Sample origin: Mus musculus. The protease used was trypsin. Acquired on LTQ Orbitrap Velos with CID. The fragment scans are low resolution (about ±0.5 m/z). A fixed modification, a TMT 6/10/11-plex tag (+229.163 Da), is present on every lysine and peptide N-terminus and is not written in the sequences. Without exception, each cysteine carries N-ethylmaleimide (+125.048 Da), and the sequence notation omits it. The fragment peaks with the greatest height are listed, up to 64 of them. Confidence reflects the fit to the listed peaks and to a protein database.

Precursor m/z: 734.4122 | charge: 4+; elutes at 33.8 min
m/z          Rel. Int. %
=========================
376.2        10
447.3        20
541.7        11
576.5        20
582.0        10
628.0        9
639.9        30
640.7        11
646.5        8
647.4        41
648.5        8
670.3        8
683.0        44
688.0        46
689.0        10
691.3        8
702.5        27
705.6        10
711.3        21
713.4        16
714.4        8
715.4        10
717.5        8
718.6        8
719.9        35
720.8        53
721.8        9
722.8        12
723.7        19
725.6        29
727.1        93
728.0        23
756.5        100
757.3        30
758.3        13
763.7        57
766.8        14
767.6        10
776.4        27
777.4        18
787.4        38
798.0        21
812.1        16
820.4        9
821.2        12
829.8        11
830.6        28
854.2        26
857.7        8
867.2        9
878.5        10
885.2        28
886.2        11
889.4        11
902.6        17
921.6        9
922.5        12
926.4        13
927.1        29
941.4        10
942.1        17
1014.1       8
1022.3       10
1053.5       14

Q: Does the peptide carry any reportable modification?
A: No, there is none to report.

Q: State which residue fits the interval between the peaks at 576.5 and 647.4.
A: The two peaks differ by 70.9; this matches alanine (A), residue mass 71.0.

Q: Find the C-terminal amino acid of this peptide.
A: Lysine, written K.

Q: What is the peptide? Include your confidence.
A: GQEPDPSLLEQHKQLEAEAK
ID confidence: high, 99%
Other possibilities: none

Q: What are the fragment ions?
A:
- 756.5: b5 or y9^2
- 727.1: y15^3
- 763.7: b16^3
- 720.8: b15^3
- 688.0: y8^2
- 683.0: b14^3
- 647.4: y4
- 787.4: b17^3
- 885.2: y11^2
- 776.4: y5
- 447.3: y2
- 576.5: y3
- 777.4: y5+i
- 1053.5: b8
- 922.5: b7-H2O
- 889.4: y6
- 376.2: y1
- 820.4: y10^2

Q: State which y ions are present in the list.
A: y1, y2, y3, y4, y5, y6, y8, y10, y11 and y15.

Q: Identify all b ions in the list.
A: b8, b14, b15, b16 and b17.

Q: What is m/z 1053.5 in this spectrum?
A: m/z 1053.5 is labelled b8, which refers to the first 8 residues (GQEPDPSL), charge 1+.